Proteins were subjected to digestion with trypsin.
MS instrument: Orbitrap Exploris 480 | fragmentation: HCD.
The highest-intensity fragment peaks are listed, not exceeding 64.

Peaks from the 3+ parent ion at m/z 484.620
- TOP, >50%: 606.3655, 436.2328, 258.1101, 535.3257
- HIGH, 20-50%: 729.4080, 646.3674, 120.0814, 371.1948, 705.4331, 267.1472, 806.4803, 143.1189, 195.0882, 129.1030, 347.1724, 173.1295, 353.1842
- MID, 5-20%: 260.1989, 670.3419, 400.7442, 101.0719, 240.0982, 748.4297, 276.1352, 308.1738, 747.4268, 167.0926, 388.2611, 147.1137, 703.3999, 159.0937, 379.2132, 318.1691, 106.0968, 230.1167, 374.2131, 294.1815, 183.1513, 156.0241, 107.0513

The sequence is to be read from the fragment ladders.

The neutral mass is 1450.838 Da for the 3+ precursor at m/z 484.620.

Beginning at water plus a proton (19.018), read the y ions from the C-terminus:
y1 147.1137: +128.0959 = K
y2 260.1989: +113.0852 = L/I
y3 388.2611: +128.0622 = Q
y4 535.3257: +147.0646 = F
y5 606.3655: +71.0398 = A
y6 705.4331: +99.0676 = V
y7 806.4803: +101.0472 = T
From the last y ion up to MH+: 645.37 = a stretch of undetermined residues

b series, N-terminal residue first, counted from a proton (1.007):
b2 195.0882: +194.0809 = a gap that fits G + H (order open)
b3 308.1738: +113.0856 = L/I
b4 379.2132: +71.0394 = A
b5 436.2328: +57.0196 = G
b7 646.3674: +210.1346 = a gap that fits L/I + P (order open)
b8 747.4268: +101.0594 = T

So far the sequence reads [194.0809]LAG[210.1346]TVAFQLK, with masses in place of the unread parts. L is written for L/I.

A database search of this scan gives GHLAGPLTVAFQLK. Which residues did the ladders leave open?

194.0809 Da is GH, whose residues add up to 194.080.
210.1346 Da is PL, whose residues add up to 210.137.
Peptide mass: 1450.830 Da (calculated).

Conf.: 99%
Fragment annotation:
mz,ion
101.0719,immonium Q
120.0814,immonium F
129.1030,y1-18
147.1137,y1
167.0926,a2
195.0882,b2
260.1989,y2
267.1472,b6(2+)
276.1352,internal FQ
308.1738,b3
347.1724,internal AFQ
374.2131,b8(2+)
379.2132,b4
388.2611,y3
436.2328,b5
535.3257,y4
606.3655,y5
646.3674,b7
705.4331,y6
729.4080,b8-18
747.4268,b8
806.4803,y7